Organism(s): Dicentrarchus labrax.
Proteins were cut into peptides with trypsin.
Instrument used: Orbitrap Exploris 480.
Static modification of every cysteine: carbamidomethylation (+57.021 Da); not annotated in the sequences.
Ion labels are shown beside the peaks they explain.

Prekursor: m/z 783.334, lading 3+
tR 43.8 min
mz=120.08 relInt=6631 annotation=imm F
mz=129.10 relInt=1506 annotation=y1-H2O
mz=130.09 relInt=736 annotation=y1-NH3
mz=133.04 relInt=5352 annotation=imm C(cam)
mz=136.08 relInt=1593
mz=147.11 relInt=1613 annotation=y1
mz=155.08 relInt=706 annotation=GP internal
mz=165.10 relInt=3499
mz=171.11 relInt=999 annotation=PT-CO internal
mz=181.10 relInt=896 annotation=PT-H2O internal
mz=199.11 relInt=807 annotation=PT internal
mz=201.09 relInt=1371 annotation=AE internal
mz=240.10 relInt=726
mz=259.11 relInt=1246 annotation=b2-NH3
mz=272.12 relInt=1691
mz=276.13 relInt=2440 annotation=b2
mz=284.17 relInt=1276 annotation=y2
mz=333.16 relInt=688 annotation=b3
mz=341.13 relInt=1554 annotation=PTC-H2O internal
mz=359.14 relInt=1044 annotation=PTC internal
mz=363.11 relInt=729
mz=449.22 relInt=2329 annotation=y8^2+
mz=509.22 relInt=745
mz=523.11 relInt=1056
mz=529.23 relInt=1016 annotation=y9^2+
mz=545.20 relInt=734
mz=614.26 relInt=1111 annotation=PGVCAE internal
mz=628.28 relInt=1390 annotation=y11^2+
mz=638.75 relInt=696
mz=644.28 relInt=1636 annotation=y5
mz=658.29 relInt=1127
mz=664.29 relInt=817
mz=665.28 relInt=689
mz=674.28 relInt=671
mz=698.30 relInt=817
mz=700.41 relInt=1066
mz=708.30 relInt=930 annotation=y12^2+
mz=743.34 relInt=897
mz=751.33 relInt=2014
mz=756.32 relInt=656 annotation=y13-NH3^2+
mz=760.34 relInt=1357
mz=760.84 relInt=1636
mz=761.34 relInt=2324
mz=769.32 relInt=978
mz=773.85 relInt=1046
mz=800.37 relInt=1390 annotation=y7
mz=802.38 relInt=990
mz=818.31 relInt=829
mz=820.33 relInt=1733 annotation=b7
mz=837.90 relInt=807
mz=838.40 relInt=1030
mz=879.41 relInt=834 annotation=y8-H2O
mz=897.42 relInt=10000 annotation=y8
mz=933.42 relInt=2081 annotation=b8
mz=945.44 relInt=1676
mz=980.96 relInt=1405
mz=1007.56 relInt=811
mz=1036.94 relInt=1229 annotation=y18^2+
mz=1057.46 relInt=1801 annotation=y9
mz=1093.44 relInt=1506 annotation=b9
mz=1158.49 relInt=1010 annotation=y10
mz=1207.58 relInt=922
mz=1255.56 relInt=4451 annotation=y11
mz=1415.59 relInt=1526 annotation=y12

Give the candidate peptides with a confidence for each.
FQGPTCEICPTCPGVCAEHK (confident)